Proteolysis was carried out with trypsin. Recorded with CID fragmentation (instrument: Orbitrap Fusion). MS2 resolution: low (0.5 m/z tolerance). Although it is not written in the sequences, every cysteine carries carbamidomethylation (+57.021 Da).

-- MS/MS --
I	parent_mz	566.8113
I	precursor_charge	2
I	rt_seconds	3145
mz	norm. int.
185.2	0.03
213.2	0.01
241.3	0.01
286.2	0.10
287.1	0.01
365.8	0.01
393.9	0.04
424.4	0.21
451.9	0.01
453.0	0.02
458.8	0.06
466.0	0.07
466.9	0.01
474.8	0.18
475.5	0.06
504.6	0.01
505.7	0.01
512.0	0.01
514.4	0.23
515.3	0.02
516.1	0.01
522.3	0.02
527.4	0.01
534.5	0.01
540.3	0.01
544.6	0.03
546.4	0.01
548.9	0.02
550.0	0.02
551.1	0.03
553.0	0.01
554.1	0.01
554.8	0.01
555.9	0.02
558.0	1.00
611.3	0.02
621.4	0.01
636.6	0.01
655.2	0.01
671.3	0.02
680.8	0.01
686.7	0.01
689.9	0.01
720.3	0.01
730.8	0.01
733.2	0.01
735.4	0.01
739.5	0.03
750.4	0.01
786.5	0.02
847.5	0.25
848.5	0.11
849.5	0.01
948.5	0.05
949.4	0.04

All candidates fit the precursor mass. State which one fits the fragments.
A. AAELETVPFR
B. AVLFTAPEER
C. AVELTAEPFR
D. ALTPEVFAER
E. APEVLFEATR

ALTPEVFAER (D). Matched ions (b and y): 1 for A, 1 for B, 2 for C, 11 for D and 1 for E.

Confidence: 99%
Annotation:
* 185.2 = b2
* 286.2 = b3
* 424.4 = y7++
* 474.8 = y8++
* 558.0 = parent-H2O++
* 847.5 = y7
* 848.5 = y7 iso1
* 948.5 = y8